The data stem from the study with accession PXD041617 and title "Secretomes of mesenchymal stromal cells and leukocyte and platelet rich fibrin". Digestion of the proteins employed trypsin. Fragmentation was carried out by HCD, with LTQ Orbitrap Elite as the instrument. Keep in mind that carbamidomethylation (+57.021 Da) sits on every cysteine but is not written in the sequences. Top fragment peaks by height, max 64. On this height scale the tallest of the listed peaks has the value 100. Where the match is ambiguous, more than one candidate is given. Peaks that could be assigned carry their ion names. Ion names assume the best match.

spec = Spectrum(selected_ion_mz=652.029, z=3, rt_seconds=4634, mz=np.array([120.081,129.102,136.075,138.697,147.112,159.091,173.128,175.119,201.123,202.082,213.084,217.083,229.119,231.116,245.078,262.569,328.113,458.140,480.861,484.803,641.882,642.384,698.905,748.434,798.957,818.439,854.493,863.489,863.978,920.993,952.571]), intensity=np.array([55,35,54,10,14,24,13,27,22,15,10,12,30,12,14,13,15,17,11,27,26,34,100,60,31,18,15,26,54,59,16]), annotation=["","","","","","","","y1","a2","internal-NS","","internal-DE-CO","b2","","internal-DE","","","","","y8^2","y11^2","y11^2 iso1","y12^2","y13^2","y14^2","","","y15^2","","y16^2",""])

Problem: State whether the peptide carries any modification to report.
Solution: No, none to report.

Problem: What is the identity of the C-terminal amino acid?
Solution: R, arginine.

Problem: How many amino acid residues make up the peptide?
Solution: The peptide is 17 residues long.

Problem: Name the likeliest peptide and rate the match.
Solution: IDETVNSNIPTNLRVLR - very strong, 99%

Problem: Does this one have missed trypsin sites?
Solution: 1, C-terminal to R14.

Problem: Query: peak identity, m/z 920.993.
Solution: m/z: 920.993 | Ion: y16^2 | Description: the last 16 residues (DETVNSNIPTNLRVLR), charge 2+